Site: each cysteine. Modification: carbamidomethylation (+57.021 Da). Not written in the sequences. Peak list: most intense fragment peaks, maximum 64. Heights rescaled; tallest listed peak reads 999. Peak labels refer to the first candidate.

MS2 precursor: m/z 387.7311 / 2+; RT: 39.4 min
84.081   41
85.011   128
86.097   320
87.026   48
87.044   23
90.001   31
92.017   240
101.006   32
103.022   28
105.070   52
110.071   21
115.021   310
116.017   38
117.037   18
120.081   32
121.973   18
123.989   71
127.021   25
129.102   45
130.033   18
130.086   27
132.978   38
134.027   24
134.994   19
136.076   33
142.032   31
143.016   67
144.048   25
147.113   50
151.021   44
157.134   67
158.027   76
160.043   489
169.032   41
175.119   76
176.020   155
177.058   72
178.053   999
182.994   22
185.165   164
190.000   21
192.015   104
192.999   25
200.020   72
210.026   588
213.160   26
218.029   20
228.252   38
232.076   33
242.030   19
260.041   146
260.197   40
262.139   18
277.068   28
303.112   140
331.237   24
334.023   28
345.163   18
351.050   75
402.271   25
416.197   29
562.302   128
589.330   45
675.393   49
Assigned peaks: 147.113 [y1 +K], 260.197 [y2 +L], 331.237 [y3 +A], 402.271 [y4 +A], 562.302 [y5 +C], 675.393 [y6 +I], 213.160 [b2 +VI], 129.102 [y1-H2O], 130.086 [y1-NH3], 185.165 [a2], 84.081 [imm(K-NH3)], 86.097 [imm(L/I)]
Suggested sequence: VICAALK (high, 90%)
Mods: only the fixed ones | Molecular formula: C34H63N9O9S | Error: +0.9 ppm | Bonds covered: 6 of 6 | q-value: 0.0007 | Measured neutral mass: 773.448 Da | Residues the ladder does not order: none

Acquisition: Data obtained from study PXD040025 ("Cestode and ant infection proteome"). Sample origin: Temnothorax nylanderi. Cleavage enzyme: trypsin. Fragmentation: HCD; instrument: Q Exactive HF.